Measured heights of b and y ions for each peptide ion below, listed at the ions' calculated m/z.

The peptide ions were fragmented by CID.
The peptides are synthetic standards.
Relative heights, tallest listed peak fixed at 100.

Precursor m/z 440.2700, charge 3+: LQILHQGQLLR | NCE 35
242.1499 13 b2
355.2340 2 b3
357.7165 1 y6 2+
401.2871 2 y3
426.2459 6 y7 2+
482.7880 17 y8 2+
539.3300 100 y9 2+
586.3671 3 y5
603.3593 10 y10 2+
605.3770 1 b5
714.4257 2 y6

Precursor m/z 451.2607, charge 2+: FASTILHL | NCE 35
132.1019 2 y1
219.1128 42 b2
269.1608 5 y2
306.1448 7 b3
342.2080 2 y6 2+
377.7265 2 y7 2+
382.2449 16 y3
385.7134 16 b7 2+
407.1925 3 b4
495.3289 8 y4
520.2766 6 b5
596.3766 10 y5
633.3607 2 b6
683.4086 100 y6
754.4457 7 y7
770.4196 6 b7

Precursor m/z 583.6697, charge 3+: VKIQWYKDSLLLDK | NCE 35
228.1707 3 b2
262.1397 2 y2
341.2547 2 b3
375.2238 2 y3
466.2766 2 y8 2+
469.3133 1 b4
488.3079 3 y4
531.2925 3 b8 2+
547.8082 3 y9 2+
574.8086 5 b9 2+
601.3920 2 y5
631.3506 2 b10 2+
640.8479 5 y10 2+
655.3926 2 b5
688.4240 7 y6
704.8772 9 y11 2+
744.4347 3 b12 2+
761.4192 100 y12 2+
801.9481 5 b13 2+
803.4509 8 y7
818.4559 4 b6
825.4667 12 y13 2+
931.5459 2 y8
1094.6093 1 y9
1280.6885 2 y10

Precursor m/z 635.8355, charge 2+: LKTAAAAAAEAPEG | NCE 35
242.1863 2 b2
302.1347 74 y3
343.2340 2 b3
373.1718 19 y4
414.2711 5 b4
485.3082 10 b5
502.2144 4 y5
533.7982 4 b12 2+
556.3453 18 b6
573.2515 15 y6
598.3195 22 b13 2+
627.3824 16 b7
644.2886 4 y7
698.4196 29 b8
715.3257 11 y8
769.4567 18 b9
786.3629 7 y9
857.4000 3 y10
898.4993 32 b10
969.5364 100 b11
1029.4847 3 y12

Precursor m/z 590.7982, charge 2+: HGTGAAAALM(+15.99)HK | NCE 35
195.0876 44 b2
284.1717 19 y2
375.6983 6 b9 2+
424.1939 31 b5
443.2342 12 y9 2+
449.2160 12 b10 2+
495.2310 100 b6
517.7454 50 b11 2+
522.2687 75 y11 2+
544.2912 44 y4
615.3283 19 y5
637.3052 19 b8
686.3654 19 y6
750.3893 38 b9
757.4025 31 y7
828.4396 19 y8
885.4611 75 y9
897.4247 38 b10
986.5088 75 y10
1034.4836 31 b11
1043.5303 50 y11

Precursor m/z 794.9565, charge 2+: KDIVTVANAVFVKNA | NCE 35
244.1292 5 b2
332.1928 23 y3
357.2133 5 b3
421.2425 1 b8 2+
431.2613 12 y4
431.7427 4 y8 2+
456.2816 18 b4
467.2613 1 y9 2+
506.2953 3 b10 2+
516.7955 2 y10 2+
557.3293 11 b5
567.3193 2 y11 2+
578.3297 31 y5
579.8295 5 b11 2+
616.8535 2 y12 2+
629.3637 7 b12 2+
656.3978 33 b6
673.3956 2 y13 2+
677.3981 17 y6
693.4112 15 b13 2+
727.4349 22 b7
730.9090 8 y14 2+
748.4352 11 y7
750.4327 100 b14 2+
841.4778 8 b8
862.4781 18 y8
912.5149 19 b9
933.5153 43 y9
1011.5833 52 b10
1032.5836 17 y10
1133.6313 35 y11
1158.6517 47 b11
1232.6997 13 y12
1257.7201 98 b12
1345.7838 8 y13
1385.8151 10 b13
1460.8108 13 y14

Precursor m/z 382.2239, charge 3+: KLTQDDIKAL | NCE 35
132.1019 9 y1
203.1390 6 y2
222.6627 20 y4 2+
236.1499 20 b4 2+
242.1863 23 b2
280.1761 20 y5 2+
293.6634 54 b5 2+
331.2340 60 y3
337.6896 23 y6 2+
343.2340 17 b3
351.1768 100 b6 2+
401.7189 9 y7 2+
407.7189 14 b7 2+
444.3181 91 y4
452.2427 20 y8 2+
471.2926 26 b4
507.2849 46 b9 2+
508.7848 3 y9 2+
559.3450 43 y5
586.3195 11 b5
674.3719 23 y6
701.3464 17 b6

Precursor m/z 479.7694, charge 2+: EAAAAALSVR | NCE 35
175.1190 15 y1
201.0870 8 b2
272.1241 7 b3
273.1739 1 y5 2+
274.1874 18 y2
343.1612 10 b4
344.2110 5 y7 2+
361.2194 90 y3
379.7296 11 y8 2+
414.1983 16 b5
415.2481 4 y9 2+
474.3035 76 y4
485.2354 2 b6
545.3406 100 y5
598.3195 13 b7
616.3777 64 y6
685.3515 6 b8
687.4148 16 y7
758.4519 15 y8
784.4199 3 b9

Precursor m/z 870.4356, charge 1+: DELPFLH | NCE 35
269.1608 5 y2
358.1609 12 b3
416.2292 4 y3
455.2137 4 b4
513.2820 100 y4
602.2820 22 b5
626.3661 44 y5
715.3661 63 b6
755.4086 17 y6

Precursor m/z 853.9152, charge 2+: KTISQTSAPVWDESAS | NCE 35
393.1616 1 y4
430.2660 1 b4
457.7507 1 b9 2+
508.1885 4 y5
558.3246 4 b5
600.3246 2 b11 2+
657.8381 4 b12 2+
659.3723 9 b6
694.2679 20 y6
722.3594 10 b13 2+
746.4043 15 b7
765.8754 7 b14 2+
793.3363 19 y7
801.3939 73 b15 2+
817.4414 100 b8
890.3890 77 y8
914.4942 2 b9
961.4261 11 y9
1013.5626 26 b10
1048.4581 7 y10
1149.5059 7 y11
1199.6418 16 b11
1277.5645 1 y12
1314.6688 4 b12
1364.5964 3 y13
1443.7114 3 b13